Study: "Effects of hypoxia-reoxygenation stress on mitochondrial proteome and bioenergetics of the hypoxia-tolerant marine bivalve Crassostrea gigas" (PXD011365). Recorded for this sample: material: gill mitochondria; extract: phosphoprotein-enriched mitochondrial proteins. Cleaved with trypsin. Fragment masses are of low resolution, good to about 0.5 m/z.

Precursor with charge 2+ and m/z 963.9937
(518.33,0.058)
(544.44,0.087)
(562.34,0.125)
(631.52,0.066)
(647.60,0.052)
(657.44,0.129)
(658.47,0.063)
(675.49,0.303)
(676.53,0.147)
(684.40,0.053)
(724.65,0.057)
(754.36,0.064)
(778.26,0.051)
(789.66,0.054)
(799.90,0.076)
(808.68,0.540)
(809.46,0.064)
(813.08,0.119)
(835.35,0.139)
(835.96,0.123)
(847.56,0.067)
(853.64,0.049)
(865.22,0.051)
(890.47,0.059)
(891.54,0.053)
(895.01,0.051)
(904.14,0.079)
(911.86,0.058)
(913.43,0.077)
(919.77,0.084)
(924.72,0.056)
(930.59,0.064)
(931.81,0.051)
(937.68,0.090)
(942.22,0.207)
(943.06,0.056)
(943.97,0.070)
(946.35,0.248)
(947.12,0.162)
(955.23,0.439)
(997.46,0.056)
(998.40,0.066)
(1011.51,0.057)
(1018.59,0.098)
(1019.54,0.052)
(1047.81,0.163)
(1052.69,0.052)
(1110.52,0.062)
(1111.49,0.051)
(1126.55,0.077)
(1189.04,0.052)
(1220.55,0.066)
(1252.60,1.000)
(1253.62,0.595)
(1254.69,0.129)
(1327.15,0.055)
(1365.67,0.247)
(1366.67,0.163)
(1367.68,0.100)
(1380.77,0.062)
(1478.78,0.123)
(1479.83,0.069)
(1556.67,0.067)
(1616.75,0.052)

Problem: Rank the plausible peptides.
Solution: {"TPIHLIPNVEEATYDSK": 0.99}

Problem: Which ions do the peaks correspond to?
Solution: 684.40 [y_6], 942.22 [y_8], 1252.60 [y_11], 1365.67 [y_12], 1478.78 [y_13], 808.68 [y_14 2+], 562.34 [b_5], 675.49 [b_6], 544.44 [b_5-H2O], 657.44 [b_6-H2O], 955.23 [precursor-H2O 2+], 658.47 [b_6-H2O iso1], 676.53 [b_6 iso1], 943.06 [y_8 iso1], 1253.62 [y_11 iso1], 1366.67 [y_12 iso1], 1479.83 [y_13 iso1]